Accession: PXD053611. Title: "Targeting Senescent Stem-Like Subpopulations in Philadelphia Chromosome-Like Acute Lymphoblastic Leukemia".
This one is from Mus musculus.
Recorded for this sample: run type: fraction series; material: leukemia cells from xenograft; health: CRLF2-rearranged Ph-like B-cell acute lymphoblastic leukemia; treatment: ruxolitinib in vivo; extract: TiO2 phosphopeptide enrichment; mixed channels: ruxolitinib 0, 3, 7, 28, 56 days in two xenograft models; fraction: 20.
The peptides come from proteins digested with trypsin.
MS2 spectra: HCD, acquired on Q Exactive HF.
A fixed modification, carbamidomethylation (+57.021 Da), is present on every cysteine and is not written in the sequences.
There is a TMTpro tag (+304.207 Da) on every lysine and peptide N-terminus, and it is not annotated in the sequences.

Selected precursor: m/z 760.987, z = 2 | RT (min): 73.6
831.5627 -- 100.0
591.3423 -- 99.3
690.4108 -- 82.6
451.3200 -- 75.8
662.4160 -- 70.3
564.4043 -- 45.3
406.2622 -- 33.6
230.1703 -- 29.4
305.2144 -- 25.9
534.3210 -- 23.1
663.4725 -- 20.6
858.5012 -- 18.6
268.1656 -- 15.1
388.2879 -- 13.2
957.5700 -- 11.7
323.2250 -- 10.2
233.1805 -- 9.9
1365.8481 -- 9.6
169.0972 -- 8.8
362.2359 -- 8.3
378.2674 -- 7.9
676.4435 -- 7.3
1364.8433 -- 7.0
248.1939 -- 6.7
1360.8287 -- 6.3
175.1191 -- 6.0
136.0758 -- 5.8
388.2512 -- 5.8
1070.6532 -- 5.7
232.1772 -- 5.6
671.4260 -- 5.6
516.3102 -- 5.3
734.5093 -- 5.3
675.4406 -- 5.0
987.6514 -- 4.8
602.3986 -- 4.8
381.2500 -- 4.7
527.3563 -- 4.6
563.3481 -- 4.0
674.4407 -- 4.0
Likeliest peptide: TQGVPAVLK, very strong, 99%
Mods: only the fixed ones | Formula: C57[13C]14H123N13[15N]4O18 | Explained intensity: 81% | Cleavages seen: 8 of 8 | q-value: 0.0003 | From protein: Host cell factor 1 (Hcfc1, Q61191) | Taxon: Mus musculus | Observed mass: 1519.959 Da
Marked peaks: 451.32 [y1], 564.40 [y2], 663.47 [y3], 734.51 [y4], 831.56 [y5], 987.65 [y7], 406.26 [b1], 534.32 [b2], 591.34 [b3], 690.41 [b4], 858.50 [b6], 957.57 [b7], 1070.65 [b8], 516.31 [b2-H2O], 378.27 [a1], 563.35 [a3], 662.42 [a4], 169.10 [PA internal], 268.17 [VPA internal], 381.25 [PAVL internal], 305.21 [tag ion]